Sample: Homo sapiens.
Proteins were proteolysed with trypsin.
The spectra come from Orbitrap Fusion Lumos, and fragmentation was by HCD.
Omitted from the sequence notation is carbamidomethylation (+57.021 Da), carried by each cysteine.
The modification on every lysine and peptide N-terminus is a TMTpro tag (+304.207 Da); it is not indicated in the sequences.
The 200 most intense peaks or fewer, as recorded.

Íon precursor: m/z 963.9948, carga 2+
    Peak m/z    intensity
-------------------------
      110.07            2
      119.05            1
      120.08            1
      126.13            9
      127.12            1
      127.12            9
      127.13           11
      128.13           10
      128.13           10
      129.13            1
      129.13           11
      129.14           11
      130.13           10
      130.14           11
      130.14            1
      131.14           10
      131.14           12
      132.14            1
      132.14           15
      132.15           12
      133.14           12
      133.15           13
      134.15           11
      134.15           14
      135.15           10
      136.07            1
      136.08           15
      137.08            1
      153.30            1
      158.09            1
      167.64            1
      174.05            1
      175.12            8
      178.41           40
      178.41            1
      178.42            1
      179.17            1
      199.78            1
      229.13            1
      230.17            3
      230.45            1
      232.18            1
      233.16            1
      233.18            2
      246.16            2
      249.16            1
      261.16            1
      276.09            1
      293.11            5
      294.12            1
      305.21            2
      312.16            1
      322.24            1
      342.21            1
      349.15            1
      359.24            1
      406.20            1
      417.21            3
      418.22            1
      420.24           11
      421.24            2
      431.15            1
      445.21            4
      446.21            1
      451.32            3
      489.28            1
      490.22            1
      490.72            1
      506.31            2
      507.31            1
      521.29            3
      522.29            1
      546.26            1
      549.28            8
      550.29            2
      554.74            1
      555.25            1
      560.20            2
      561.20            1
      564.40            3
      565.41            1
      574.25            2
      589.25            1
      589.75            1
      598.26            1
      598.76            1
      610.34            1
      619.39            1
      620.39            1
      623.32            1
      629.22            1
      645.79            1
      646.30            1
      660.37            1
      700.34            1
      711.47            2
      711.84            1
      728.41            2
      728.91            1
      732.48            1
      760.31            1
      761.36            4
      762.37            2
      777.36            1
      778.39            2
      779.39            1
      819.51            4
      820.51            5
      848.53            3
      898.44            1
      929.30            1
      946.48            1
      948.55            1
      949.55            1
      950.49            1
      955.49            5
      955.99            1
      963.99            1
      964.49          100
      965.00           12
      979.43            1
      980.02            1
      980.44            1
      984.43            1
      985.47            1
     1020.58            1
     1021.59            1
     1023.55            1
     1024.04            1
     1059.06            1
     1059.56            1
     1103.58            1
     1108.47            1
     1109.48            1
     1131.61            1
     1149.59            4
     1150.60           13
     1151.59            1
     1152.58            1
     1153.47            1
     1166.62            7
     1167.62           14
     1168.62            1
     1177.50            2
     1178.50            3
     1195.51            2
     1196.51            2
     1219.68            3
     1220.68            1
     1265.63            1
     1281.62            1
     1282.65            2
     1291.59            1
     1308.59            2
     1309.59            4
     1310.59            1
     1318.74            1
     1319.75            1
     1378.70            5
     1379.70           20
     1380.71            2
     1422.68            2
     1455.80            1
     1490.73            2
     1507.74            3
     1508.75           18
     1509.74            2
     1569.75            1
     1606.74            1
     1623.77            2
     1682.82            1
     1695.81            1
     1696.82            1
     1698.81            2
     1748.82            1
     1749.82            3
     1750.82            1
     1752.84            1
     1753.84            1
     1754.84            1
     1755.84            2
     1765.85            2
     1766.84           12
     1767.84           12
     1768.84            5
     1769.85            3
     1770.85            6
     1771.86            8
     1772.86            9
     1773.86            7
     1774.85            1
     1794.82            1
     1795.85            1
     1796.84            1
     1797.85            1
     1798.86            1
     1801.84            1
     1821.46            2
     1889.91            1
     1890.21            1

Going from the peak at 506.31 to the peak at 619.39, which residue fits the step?
A gap of 113.08 fits leucine or isoleucine (L/I), residue mass 113.08.

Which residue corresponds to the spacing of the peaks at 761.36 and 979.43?
Observed 218.07, residue mass 218.07, matched to tryptophan (W) with dioxidation.

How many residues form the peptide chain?
Residues: 13.

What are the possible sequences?
DEPDW[Dioxidation]ESLIFLAR
Certainty: probable

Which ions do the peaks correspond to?
132.14 -> reporter ion, 134.15 -> reporter ion, 133.15 -> reporter ion, 131.14 -> reporter ion, 132.15 -> reporter ion, 133.14 -> reporter ion, 130.14 -> reporter ion, 129.14 -> reporter ion, 129.13 -> reporter ion, 420.24 -> b(1), 134.15 -> reporter ion, 127.13 -> reporter ion, 128.13 -> reporter ion, 135.15 -> reporter ion, 131.14 -> reporter ion, 128.13 -> reporter ion, 130.13 -> reporter ion, 126.13 -> reporter ion, 127.12 -> reporter ion, 549.28 -> b(2), 175.12 -> y(1), 1166.62 -> y(9), 1378.70 -> y(11), 1149.59 -> y(9)-NH3, 761.36 -> b(4), 819.51 -> y(7), 521.29 -> a(2), 1507.74 -> y(12), 1178.50 -> b(7)-H2O+i, 1196.51 -> b(7)+i, 1195.51 -> b(7), 1177.50 -> b(7)-H2O, 421.24 -> b(1)+i, 762.37 -> b(4)+i, 506.31 -> y(4), 550.29 -> b(2)+i, 1308.59 -> b(8), 305.21 -> whole tag, 560.20 -> int. EPDW[Dioxidation], 246.16 -> y(2), 1108.47 -> b(6), 1109.48 -> b(6)+i, 979.43 -> b(5), 619.39 -> y(5), 158.09 -> y(1)-NH3, 120.08 -> imm. F, 620.39 -> y(5)+i, 980.44 -> b(5)+i, 229.13 -> y(2)-NH3, 359.24 -> y(3), 507.31 -> y(4)+i, 948.55 -> y(8), 132.14 -> reporter ion, 522.29 -> a(2)+i, 489.28 -> y(4)-NH3, 129.13 -> reporter ion, 561.20 -> int. EPDW[Dioxidation]+i, 431.15 -> int. PDW[Dioxidation], 760.31 -> int. PDW[Dioxidation]ESL, 342.21 -> y(3)-NH3, 963.99 -> p(2+), 732.48 -> y(6), 130.14 -> reporter ion, 127.12 -> reporter ion

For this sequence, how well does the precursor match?
From the calculated m/z, 963.9921, an error of +2.9 ppm follows.

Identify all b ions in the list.
b1, b2, b4, b5, b6, b7 and b8.

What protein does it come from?
GMP synthase [glutamine-hydrolyzing] (GMPS, P49915), residues 536 to 548.